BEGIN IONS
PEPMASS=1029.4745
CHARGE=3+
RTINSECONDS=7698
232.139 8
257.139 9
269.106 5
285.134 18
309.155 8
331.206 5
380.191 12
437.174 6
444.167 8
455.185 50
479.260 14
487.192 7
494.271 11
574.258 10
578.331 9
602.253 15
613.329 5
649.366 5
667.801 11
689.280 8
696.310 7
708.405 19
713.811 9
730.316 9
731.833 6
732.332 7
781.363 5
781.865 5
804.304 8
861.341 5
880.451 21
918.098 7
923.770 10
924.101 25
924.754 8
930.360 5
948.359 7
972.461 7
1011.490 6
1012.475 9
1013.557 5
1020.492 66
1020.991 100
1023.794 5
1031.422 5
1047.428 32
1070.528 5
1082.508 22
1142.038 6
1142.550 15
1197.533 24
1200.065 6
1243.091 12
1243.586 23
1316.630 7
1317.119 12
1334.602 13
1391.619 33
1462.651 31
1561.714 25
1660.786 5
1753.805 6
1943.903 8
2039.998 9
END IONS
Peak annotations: y(2) (232.139), y(3) (331.206), y(4) (494.271), y(6) (708.405), y(8) (880.451), y(10) (1082.508), y(11) (1197.533), y(12) (1334.602), y(12)++ (667.801), y(13) (1391.619), y(13)++ (696.310), y(14) (1462.651), y(14)++ (731.833), y(15) (1561.714), y(15)++ (781.363), y(16) (1660.786), y(20) (2039.998), y(20)++ (1020.492), y(23)++ (1142.038), y(25)++ (1243.091), y(26)++ (1316.630), y(27)+++ (923.770), b(3) (455.185), b(4) (602.253), b(5) (689.280), b(6) (804.304), b(7) (861.341), b(8) (948.359), b(9) (1047.428), b(13)++ (713.811), y(20)-H2O++ (1011.490), b(3)-H2O (437.174), b(8)-H2O (930.360), a(4) (574.258), precursor-NH3+++ (1023.794), HF-CO internal (257.139), MH internal (269.106), HF internal (285.134), PPN internal (309.155), PPNA internal (380.191), PPNAV internal (479.260), HFSN[Deamidated] internal (487.192), PPNAVV internal (578.331), y(14)++ 13C (732.332), y(15)++ 13C (781.865), y(27)+++ 13C (924.101), y(20)++ 13C (1020.991), y(23)++ 13C (1142.550), y(25)++ 13C (1243.586)
Peptide: WMHFSN[Deamidated]GSVPPNAVVAGHDSDGDTIYVGR (0.95)
Mods: deamidation on N6
Calculated monoisotopic mass: 3085.3988 Da
Precursor mass error: +0.9 ppm
Bond coverage: 20 of 28
Protein: LP03183p (CG32633-RA, D9PTS0)

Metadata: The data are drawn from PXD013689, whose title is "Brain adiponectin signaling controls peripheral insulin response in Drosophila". Biological source: Drosophila melanogaster. The sample: material: whole larvae lysate; extract: anti-Myc immunoprecipitation. Protease used: trypsin. Analysis was carried out on Q Exactive.